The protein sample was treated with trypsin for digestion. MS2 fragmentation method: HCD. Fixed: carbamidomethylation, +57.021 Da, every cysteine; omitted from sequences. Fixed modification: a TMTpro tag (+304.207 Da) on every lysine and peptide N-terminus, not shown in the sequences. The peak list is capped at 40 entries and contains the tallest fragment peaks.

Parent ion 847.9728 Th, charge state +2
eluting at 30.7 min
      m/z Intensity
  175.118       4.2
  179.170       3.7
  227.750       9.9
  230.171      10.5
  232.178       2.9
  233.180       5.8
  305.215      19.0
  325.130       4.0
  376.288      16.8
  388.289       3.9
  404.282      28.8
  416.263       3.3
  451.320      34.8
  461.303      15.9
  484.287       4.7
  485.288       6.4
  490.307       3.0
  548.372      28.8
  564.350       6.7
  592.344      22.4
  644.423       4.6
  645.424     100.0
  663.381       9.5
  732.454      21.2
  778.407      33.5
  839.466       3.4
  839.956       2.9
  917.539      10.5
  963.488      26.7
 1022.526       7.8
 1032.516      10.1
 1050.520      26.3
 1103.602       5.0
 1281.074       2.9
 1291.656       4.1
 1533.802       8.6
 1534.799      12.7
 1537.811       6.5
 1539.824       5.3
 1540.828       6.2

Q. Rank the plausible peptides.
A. VGMADANSPPK (0.99)

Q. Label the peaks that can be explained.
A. 305.215 cleaved tag, 376.288 a1, 404.282 b1, 451.320 y1, 461.303 b2, 548.372 y2, 564.350 a3, 592.344 b3, 645.424 y3, 663.381 b4, 732.454 y4, 778.407 b5, 839.466 p-NH3^2+, 917.539 y6, 963.488 b7, 1022.526 a8, 1032.516 b8-H2O, 1050.520 b8, 1103.602 y8, 1291.656 y10

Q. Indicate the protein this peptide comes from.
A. DNA (cytosine-5)-methyltransferase 1 (DNMT1, P26358), residues 120 to 130.

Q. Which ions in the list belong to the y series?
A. y1, y2, y3, y4, y6, y8 and y10.